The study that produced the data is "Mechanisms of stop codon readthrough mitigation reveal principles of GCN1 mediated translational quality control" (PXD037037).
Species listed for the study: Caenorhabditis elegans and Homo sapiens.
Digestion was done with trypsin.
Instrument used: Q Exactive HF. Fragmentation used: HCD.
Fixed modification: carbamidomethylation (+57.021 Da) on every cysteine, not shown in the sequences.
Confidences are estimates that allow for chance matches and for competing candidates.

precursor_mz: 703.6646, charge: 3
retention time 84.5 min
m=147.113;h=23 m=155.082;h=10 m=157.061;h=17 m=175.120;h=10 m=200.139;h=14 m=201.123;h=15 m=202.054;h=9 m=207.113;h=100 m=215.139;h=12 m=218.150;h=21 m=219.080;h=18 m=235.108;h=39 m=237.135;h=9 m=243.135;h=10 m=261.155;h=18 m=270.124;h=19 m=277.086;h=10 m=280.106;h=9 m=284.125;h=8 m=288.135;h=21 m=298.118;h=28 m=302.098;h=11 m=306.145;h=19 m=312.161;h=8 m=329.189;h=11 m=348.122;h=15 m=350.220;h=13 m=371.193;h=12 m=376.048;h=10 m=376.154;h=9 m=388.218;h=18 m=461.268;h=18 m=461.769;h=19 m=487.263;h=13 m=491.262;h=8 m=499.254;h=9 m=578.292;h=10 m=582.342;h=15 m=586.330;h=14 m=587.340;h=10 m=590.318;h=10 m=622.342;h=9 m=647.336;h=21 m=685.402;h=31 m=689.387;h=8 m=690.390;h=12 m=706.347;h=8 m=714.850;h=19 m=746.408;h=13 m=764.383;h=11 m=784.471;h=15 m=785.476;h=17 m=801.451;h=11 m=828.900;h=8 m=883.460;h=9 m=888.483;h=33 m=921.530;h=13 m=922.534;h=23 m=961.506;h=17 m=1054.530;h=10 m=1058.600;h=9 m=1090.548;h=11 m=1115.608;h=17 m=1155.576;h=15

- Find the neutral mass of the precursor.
  First m/z − 1.00728, then × 3: 2107.972 Da.

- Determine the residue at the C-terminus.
  That is lysine (K).

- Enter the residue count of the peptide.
  19 amino acid residues.

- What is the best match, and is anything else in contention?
  SFAM[Oxidation]EVCLTGNHVTAQEAK
Reliability: high

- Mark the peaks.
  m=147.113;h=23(y1) m=155.082;h=10(unknown) m=157.061;h=17(unknown) m=175.120;h=10(unknown) m=200.139;h=14(y2-H2O) m=201.123;h=15(y2-NH3) m=202.054;h=9(unknown) m=207.113;h=100(a2) m=215.139;h=12(unknown) m=218.150;h=21(y2) m=219.080;h=18(unknown) m=235.108;h=39(b2) m=237.135;h=9(unknown) m=243.135;h=10(unknown) m=261.155;h=18(unknown) m=270.124;h=19(unknown) m=277.086;h=10(unknown) m=280.106;h=9(unknown) m=284.125;h=8(unknown) m=288.135;h=21(b3-H2O) m=298.118;h=28(unknown) m=302.098;h=11(unknown) m=306.145;h=19(b3) m=312.161;h=8(unknown) m=329.189;h=11(unknown) m=348.122;h=15(int(AM[Oxidation]E)) m=350.220;h=13(unknown) m=371.193;h=12(unknown) m=376.048;h=10(unknown) m=376.154;h=9(int(M[Oxidation]EV)) m=388.218;h=18(unknown) m=461.268;h=18(unknown) m=461.769;h=19(unknown) m=487.263;h=13(unknown) m=491.262;h=8(unknown) m=499.254;h=9(y9²⁺) m=578.292;h=10(y11²⁺) m=582.342;h=15(unknown) m=586.330;h=14(unknown) m=587.340;h=10(unknown) m=590.318;h=10(unknown) m=622.342;h=9(unknown) m=647.336;h=21(y6) m=685.402;h=31(unknown) m=689.387;h=8(unknown) m=690.390;h=12(unknown) m=706.347;h=8(unknown) m=714.850;h=19(y13²⁺) m=746.408;h=13(y7) m=764.383;h=11(y14²⁺) m=784.471;h=15(unknown) m=785.476;h=17(unknown) m=801.451;h=11(unknown) m=828.900;h=8(y15²⁺) m=883.460;h=9(y8) m=888.483;h=33(unknown) m=921.530;h=13(unknown) m=922.534;h=23(unknown) m=961.506;h=17(unknown) m=1054.530;h=10(y10) m=1058.600;h=9(unknown) m=1090.548;h=11(unknown) m=1115.608;h=17(unknown) m=1155.576;h=15(y11)
Probably co-isolated: LEAGIHVVVGTPGR (2+), giving y1 = 175.120 | b2 = 243.135 | b4 = 371.193 | y5 = 487.263 | y6 = 586.330 | y7 = 685.402 | y8 = 784.471 | y9 = 921.530